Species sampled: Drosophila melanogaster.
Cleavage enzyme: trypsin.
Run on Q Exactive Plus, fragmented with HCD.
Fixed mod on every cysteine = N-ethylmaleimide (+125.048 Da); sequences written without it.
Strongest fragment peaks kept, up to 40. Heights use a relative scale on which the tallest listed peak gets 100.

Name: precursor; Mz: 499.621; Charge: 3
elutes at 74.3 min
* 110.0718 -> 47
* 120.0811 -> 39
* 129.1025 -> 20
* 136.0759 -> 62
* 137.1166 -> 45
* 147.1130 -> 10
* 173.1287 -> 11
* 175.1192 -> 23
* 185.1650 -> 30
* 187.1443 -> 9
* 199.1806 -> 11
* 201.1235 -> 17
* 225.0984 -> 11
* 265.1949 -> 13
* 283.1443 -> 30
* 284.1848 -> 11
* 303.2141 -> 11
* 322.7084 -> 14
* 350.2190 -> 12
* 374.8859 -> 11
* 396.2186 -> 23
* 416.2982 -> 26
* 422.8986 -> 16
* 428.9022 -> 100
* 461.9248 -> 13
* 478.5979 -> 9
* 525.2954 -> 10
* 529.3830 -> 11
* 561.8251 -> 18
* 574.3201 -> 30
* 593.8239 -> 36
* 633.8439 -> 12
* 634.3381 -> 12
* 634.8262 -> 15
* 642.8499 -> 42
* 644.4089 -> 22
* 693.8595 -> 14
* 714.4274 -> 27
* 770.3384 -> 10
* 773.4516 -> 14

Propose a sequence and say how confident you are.
LVHSSSLEDILKR
Conf.: 0.99

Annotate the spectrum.
ion	m/z
imm(H)	110.0718
y1	175.1192
a2	185.1650
y4(2+)	265.1949
y2	303.2141
y5(2+)	322.7084
b3	350.2190
y3	416.2982
y11(3+)	428.9022
y12(3+)	461.9248
y4	529.3830
y10(2+)	574.3201
y11-H2O(2+)	633.8439
y11-NH3(2+)	634.3381
y11(2+)	642.8499
y5	644.4089
y6	773.4516